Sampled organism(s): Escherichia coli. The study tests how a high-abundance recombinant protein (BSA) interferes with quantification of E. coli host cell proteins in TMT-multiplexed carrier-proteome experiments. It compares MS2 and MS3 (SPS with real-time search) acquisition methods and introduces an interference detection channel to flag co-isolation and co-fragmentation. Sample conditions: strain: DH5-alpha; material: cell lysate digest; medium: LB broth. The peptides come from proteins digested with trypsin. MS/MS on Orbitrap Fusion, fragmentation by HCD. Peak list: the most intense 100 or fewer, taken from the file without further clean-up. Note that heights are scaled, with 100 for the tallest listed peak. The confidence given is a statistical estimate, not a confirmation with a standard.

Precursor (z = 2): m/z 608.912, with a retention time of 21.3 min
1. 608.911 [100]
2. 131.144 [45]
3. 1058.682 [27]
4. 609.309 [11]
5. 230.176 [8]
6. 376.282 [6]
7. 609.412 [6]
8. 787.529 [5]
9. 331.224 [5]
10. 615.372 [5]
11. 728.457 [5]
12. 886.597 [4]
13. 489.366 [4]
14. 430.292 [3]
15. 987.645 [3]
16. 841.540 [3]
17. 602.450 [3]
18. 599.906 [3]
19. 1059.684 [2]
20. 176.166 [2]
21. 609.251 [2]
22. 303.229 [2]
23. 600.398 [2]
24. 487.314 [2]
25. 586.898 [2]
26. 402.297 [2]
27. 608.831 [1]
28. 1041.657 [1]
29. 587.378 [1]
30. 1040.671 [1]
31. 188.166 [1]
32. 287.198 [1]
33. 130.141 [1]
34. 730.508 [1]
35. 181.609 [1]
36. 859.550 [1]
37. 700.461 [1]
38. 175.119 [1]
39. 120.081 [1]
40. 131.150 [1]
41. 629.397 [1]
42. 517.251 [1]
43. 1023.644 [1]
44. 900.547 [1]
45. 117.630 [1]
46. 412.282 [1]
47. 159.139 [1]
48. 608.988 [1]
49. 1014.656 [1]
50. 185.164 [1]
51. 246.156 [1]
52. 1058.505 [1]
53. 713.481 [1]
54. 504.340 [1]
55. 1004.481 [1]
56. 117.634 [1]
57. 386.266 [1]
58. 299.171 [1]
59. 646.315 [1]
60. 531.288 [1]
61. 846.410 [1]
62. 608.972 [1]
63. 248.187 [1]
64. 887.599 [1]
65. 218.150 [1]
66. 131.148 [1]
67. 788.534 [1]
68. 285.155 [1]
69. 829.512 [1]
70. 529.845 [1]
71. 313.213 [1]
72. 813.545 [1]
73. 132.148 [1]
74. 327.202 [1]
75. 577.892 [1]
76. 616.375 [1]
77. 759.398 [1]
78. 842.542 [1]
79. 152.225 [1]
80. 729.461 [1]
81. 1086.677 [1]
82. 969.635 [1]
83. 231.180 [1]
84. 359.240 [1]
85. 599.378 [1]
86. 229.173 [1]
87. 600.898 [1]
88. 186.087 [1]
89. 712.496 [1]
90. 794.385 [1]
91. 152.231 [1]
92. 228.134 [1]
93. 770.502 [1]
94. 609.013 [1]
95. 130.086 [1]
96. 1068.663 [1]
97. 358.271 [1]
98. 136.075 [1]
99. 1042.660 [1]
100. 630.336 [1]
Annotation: 376.282 = y1 +K(+229.16) | 489.366 = y2 +L | 602.450 = y3 +L | 730.508 = y4 +Q | 787.529 = y5 +G | 886.597 = y6 +V | 331.224 = b1 +(+229.16)-T | 430.292 = b2 +V | 487.314 = b3 +G | 615.372 = b4 +Q | 728.457 = b5 +L | 841.540 = b6 +L | 358.271 = y1-H2O | 712.496 = y4-H2O | 713.481 = y4-NH3 | 770.502 = y5-NH3 | 412.282 = b2-H2O | 303.229 = a1 | 402.297 = a2 | 587.378 = a4 | 700.461 = a5 | 813.545 = a6 | 599.906 = prec-H2O²⁺ | 600.398 = prec-NH3²⁺ | 608.911 = prec²⁺ | 130.141 = reporter ion | 131.144 = reporter ion | 131.148 = reporter ion | 131.150 = reporter ion | 132.148 = reporter ion isotope | 600.898 = prec-NH3²⁺ isotope | 616.375 = b4 isotope | 729.461 = b5 isotope | 788.534 = y5 isotope | 842.542 = b6 isotope | 887.599 = y6 isotope
First choice: (+229.16)-TVGQLLK(+229.16) (prob. 75%); or (+229.16)-TVGQLIK(+229.16) (prob. 25%)
Neutral mass: 1215.809 Da